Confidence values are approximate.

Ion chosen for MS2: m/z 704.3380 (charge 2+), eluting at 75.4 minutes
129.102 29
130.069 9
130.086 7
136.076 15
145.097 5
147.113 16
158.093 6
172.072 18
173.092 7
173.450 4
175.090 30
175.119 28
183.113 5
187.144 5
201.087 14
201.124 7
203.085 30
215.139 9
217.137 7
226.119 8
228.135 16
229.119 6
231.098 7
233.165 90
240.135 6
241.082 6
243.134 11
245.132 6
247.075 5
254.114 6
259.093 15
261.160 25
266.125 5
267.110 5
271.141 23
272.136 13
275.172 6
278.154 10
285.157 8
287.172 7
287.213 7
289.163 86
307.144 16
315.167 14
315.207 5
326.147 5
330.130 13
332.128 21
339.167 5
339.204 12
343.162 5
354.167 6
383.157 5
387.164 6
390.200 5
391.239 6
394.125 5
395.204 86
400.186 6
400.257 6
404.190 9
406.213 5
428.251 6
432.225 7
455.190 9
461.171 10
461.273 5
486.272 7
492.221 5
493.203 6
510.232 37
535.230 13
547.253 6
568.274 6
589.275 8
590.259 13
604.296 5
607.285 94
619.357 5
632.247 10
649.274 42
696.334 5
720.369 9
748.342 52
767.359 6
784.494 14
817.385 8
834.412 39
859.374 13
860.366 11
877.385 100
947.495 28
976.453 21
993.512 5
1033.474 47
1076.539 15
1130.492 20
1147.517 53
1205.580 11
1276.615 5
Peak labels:
158.093,y(1)-NH3
172.072,NG internal
175.119,y(1)
201.124,VE-CO internal
228.135,LN internal
229.119,VE internal
233.165,a(2)
247.075,MD internal
261.160,b(2)
271.141,NGV internal
272.136,y(2)-NH3
285.157,LNG internal
289.163,y(2)
343.162,EVN internal
387.164,y(3)-NH3
400.186,NGVE internal
404.190,y(3)
432.225,b(4)
535.230,y(4)
632.247,y(5)-NH3
649.274,y(5)
748.342,y(6)
859.374,y(7)-H2O
860.366,y(7)-NH3
877.385,y(7)
976.453,y(8)
1033.474,y(9)
1130.492,y(10)-NH3
1147.517,y(10)
Ranked matches:
1) FLNGVEVNMDNR (prob. 0.99)
Modified residues: none
Elemental formula: C59H94N18O20S
Monoisotopic mass: 1406.6612 Da
Mass error: +0.1 ppm
Intensity explained: 46%
Bonds covered: 10 of 11
Source protein: Outer membrane protein (HMPREF0397_1296, D5RDL1)
Location: 196-207
Observed mass: 1406.661 Da

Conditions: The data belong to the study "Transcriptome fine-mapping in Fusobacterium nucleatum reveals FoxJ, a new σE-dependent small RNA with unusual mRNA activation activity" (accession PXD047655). Sample: Fusobacterium nucleatum subsp. nucleatum ATCC 23726. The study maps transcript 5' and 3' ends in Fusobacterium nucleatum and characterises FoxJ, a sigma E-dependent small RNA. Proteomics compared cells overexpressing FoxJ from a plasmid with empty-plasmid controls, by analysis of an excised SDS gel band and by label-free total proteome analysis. Recorded for this sample: strain: ATCC 23726; material: cells; genome: NZ_CP028109.1. Peptides were generated by digestion with trypsin. Instrument: Orbitrap Fusion, HCD.